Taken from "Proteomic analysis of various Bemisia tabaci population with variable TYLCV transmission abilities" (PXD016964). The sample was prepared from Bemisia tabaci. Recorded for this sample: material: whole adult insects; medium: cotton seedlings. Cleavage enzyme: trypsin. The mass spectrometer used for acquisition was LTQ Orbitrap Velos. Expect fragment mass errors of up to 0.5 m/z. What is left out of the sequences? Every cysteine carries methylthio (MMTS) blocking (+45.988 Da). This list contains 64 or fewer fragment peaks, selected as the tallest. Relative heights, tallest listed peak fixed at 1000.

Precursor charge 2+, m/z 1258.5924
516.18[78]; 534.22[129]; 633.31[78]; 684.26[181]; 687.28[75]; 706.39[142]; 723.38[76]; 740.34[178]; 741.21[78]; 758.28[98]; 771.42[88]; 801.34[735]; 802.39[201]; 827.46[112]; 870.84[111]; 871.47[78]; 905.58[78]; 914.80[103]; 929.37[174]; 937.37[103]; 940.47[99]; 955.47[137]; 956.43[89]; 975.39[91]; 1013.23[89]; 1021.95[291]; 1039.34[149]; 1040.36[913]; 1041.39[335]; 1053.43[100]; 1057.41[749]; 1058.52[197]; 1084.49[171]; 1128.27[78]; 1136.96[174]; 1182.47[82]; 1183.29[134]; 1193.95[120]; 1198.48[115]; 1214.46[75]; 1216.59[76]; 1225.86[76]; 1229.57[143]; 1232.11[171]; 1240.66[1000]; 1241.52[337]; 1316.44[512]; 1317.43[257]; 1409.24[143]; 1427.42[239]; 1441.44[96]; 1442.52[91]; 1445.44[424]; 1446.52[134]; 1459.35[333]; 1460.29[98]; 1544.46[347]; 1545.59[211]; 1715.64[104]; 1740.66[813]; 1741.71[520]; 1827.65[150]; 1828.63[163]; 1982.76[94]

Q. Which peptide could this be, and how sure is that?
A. ENTENTSPVVESGDQKPAVEEEK [very likely]

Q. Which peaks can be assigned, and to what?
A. 516.18 y4-H2O, 534.22 y4, 633.31 y5, 687.28 y6-NH3, 723.38 y13²⁺, 758.28 b7-H2O, 801.34 y7, 802.39 y7 13C, 870.84 y16²⁺, 929.37 y8, 1021.95 y19²⁺, 1039.34 y9-H2O, 1040.36 y9-NH3, 1041.39 y9-NH3 13C, 1053.43 b10-H2O, 1057.41 y9, 1058.52 y9 13C, 1136.96 y21²⁺, 1182.47 b11-H2O, 1183.29 b11-NH3, 1193.95 y22²⁺, 1229.57 y11, 1316.44 y12, 1317.43 y12 13C, 1427.42 y13-H2O, 1441.44 b14-H2O, 1442.52 b14-H2O 13C, 1445.44 y13, 1446.52 y13 13C, 1459.35 b14, 1460.29 b14 13C, 1544.46 y14, 1545.59 y14 13C, 1715.64 b16, 1740.66 y16, 1741.71 y16 13C, 1827.65 y17, 1828.63 y17 13C, 1982.76 b19

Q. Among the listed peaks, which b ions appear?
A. b14, b16 and b19.

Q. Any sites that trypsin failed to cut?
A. The peptide contains none.

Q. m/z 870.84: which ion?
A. What appears at m/z 870.84 is y16²⁺, namely the last 16 residues (PVVESGDQKPAVEEEK), charge 2+.

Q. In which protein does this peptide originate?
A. Uncharacterized protein (BEMITA_LOCUS6962, A0A9P0A784), residues 251 to 273.